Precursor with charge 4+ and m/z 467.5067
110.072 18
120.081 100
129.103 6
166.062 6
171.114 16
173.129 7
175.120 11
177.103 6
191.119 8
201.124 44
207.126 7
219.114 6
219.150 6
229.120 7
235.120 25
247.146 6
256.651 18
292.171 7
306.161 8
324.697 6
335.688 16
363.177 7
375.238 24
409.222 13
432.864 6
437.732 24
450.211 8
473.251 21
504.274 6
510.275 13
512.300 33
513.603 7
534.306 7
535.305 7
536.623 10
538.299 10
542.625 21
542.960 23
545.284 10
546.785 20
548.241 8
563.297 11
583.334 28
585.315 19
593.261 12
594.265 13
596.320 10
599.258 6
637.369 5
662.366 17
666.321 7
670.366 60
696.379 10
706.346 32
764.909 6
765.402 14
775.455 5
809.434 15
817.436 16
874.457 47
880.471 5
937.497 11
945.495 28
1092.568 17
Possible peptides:
1. IGAPHSIVFAGFSAHSLR (99%)
Chemical formula: C86H131N25O22 | Protein match: Acetyl-coenzyme A synthetase (acs, A0A4P6HJB5) | Location: 165-182 | Measured neutral mass: 1865.998 Da
Annotated peaks: 110.07 (imm(H)), 120.08 (imm(F)), 171.11 (b2), 173.13 (internal SI-CO), 175.12 (y1), 191.12 (internal FA-CO), 201.12 (internal SI), 207.13 (internal PH-CO), 219.11 (internal FA), 219.15 (internal VF-CO), 235.12 (internal PH), 247.15 (internal VF), 256.65 (y4^2+), 292.17 (y5^2+), 335.69 (y6^2+), 363.18 (internal GAPH), 375.24 (y3), 409.22 (y7^2+), 437.73 (y8^2+), 473.25 (y9^2+), 510.28 (y14^3+), 512.30 (y4), 534.31 (internal PHSIV), 535.31 (a6), 542.63 (y15^3+), 542.96 (y15^3+ iso1), 545.28 (b6-H2O), 546.79 (y10^2+), 563.30 (b6), 583.33 (y5), 585.32 (y17^3+), 596.32 (y11^2+), 670.37 (y6), 696.38 (y13^2+), 764.91 (y14^2+), 775.46 (b8), 817.44 (y7), 874.46 (y8), 945.50 (y9), 1092.57 (y10)

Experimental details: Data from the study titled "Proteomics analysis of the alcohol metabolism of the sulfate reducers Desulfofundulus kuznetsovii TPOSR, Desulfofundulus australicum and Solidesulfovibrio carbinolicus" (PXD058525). Enzyme: trypsin. Mass spectrometer: Orbitrap Exploris 480. Fragmentation method: HCD.